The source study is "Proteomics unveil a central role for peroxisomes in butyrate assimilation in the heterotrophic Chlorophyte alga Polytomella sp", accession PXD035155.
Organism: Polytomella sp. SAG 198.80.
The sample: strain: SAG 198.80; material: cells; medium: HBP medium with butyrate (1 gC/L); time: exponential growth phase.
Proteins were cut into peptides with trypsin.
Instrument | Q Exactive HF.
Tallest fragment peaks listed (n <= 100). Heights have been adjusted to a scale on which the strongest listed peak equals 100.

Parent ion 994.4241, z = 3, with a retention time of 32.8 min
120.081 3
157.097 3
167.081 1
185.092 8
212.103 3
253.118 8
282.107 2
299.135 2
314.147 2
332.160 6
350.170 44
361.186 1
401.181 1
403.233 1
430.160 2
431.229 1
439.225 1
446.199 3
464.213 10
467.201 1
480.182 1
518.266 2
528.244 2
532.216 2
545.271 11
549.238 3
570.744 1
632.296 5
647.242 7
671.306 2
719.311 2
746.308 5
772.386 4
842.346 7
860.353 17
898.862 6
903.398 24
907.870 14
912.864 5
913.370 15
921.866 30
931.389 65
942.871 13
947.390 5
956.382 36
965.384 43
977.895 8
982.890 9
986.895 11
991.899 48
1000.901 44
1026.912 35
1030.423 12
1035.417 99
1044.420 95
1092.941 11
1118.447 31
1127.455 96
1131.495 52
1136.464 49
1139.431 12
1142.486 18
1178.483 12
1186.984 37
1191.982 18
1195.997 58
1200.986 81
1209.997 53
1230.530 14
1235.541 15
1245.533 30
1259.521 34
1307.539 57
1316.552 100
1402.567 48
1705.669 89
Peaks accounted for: 120.081 F immonium; 157.097 int(SP-CO); 167.081 int(SP-H2O); 185.092 int(SP); 212.103 int(PN); 253.118 y2; 299.135 int(NPS); 332.160 y3-H2O; 350.170 y3; 361.186 int(FVN); 431.229 int(PSFV); 446.199 y4-H2O; 464.213 y4; 532.216 b4; 545.271 y5-H2O; 647.242 b5; 746.308 b6; 842.346 b7-H2O; 860.353 b7; 903.398 a8; 912.864 b16-H2O^2; 913.370 b8-H2O; 921.866 b16^2; 931.389 b8; 956.382 b17-H2O^2; 965.384 b17^2; 991.899 b18-H2O^2; 1000.901 b18^2; 1035.417 b19-H2O^2; 1044.420 b19^2; 1092.941 b20^2; 1127.455 b21-H2O^2; 1136.464 b21^2; 1142.486 b10; 1200.986 b22-H2O^2; 1209.997 b22^2; 1259.521 b23^2; 1307.539 b24-H2O^2; 1316.552 b24^2; 1402.567 b12; 1705.669 b15
Ranked matches: {"EMDRDVNAPNMETSDHSASPSFVNPSF": "99%"}
Molecular formula: C124H185N35O47S2
Theoretical neutral mass: 2980.2604 Da
Matched intensity: 75%
Source protein: Limiting CO2-inducible protein B/C beta carbonyic anhydrase domain-containing protein (PPAR00522_LOCUS7207, A0A7S0YBD0)
Measured neutral mass: 2980.250 Da
Residues whose order the peaks leave open: E1-R4, P9-N10, M11-E12, T13-D15, S26-F27